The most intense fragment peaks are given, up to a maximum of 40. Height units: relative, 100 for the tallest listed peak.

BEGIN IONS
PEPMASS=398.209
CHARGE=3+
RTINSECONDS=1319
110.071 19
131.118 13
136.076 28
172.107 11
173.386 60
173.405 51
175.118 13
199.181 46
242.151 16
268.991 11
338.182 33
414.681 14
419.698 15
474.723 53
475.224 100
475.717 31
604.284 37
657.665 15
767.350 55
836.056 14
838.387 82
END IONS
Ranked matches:
  ILQAYQ(+0.98)HYR (0.98)
Modified residues: deamidation on Q6
Elemental formula: C55H81N15O15
Calculated monoisotopic mass: 1191.6037 Da
Share of listed intensity explained: 48%
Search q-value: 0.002
Source protein: D-inositol-3-phosphate glycosyltransferase (mshA1, A0A0D8FY57)
Location: 209-217
Precursor neutral mass: 1191.605 Da
Peak identities: y1 at 175.118 | y2 at 338.182 | y4 at 604.284 | y5 at 767.350 | y6 at 838.387 | y6^2+ at 419.698 | a2 at 199.181 | int. LQ at 242.151 | Imm-H at 110.071 | Imm-Y at 136.076

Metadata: The origin of the sample is Ferrimicrobium acidiphilum DSM 19497. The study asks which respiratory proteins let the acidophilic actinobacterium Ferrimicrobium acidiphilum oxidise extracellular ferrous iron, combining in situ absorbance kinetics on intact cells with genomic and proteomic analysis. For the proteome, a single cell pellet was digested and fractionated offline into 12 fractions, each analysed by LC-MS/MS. The sample: run type: fraction series; strain: DSM 19497; material: cells; fraction: basic reverse phase fraction 10. Peptides were generated by digestion with trypsin. Fragmentation: HCD; instrument: Orbitrap Fusion.